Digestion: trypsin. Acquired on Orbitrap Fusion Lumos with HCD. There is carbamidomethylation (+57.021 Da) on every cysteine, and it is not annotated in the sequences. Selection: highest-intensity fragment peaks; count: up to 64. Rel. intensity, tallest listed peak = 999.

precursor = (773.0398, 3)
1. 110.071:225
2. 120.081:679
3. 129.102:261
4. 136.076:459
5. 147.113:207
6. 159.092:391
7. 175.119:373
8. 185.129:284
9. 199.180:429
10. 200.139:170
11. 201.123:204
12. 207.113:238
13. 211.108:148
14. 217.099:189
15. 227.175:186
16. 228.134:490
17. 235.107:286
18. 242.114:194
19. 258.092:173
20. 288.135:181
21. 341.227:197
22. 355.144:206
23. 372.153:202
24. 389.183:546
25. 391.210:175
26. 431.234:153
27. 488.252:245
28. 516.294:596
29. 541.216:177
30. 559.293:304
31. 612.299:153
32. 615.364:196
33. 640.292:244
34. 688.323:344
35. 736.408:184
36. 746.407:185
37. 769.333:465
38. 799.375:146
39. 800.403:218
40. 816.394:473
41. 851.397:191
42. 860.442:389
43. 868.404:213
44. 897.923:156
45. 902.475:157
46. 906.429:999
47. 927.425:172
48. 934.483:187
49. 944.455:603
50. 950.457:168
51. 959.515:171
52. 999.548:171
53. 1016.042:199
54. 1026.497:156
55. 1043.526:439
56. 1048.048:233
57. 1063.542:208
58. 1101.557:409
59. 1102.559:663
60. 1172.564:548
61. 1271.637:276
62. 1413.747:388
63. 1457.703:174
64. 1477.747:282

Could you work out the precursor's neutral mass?
Neutral mass: 2316.098 Da; formula: (m/z − 1.00728) × 3.

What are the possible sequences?
FSATVPPCWVEVQQEQQQR (near certain)

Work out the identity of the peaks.
imm(F) = 120.08, imm(W) = 159.09, y1 = 175.12, internal VQ-28 = 200.14, internal TV = 201.12, a2 = 207.11, b2-18 = 217.10, internal VQ = 228.13, b2 = 235.11, internal PC = 258.09, b3-18 = 288.14, internal PPC = 355.14, b4-18 = 389.18, y3 = 431.23, b5-18 = 488.25, y4 = 559.29, internal PPCWV = 640.29, internal PPCWVE = 769.33, y6-17 = 799.38, y6 = 816.39, y14-17^2 = 897.92, y14^2 = 906.43, y7-17 = 927.43, y7 = 944.46, y8-17 = 1026.50, y8 = 1043.53, y9 = 1172.56, y10 = 1271.64, y11 = 1457.70